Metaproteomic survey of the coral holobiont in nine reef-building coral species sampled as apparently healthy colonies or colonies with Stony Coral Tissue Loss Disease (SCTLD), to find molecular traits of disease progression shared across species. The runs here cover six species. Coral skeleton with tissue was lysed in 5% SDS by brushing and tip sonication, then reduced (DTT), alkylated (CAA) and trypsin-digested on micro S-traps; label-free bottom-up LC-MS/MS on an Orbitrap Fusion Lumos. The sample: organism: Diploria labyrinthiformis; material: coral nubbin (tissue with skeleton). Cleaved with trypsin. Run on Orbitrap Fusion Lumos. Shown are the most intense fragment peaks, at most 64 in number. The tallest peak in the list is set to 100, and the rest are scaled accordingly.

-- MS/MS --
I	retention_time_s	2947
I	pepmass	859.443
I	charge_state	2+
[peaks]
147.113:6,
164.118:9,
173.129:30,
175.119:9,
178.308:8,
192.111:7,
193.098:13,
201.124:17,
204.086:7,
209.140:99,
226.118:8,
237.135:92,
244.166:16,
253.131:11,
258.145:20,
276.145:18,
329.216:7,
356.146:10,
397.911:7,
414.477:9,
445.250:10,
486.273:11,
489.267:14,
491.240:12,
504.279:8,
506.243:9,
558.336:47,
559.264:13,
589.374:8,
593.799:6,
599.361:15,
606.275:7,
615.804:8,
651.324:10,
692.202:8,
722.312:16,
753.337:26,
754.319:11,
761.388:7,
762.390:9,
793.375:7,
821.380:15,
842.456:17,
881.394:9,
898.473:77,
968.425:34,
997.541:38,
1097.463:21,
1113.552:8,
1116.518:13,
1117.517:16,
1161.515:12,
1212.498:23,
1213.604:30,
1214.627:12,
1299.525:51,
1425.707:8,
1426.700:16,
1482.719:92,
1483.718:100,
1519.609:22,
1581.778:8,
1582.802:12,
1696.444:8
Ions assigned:
209.140 → a2
237.135 → b2
898.473 → y10
558.336 → y6
997.541 → y11
276.145 → b3-H2O
445.250 → y5
175.119 → y1
226.118 → internal PAG
First choice: HVGPNTDVPAGDIGVGGR
Confidence: 90%
Mods: none | Explained intensity: 31% | Order not shown by the fragments: H1-V2, G3-D7, P9-D12, G14-G17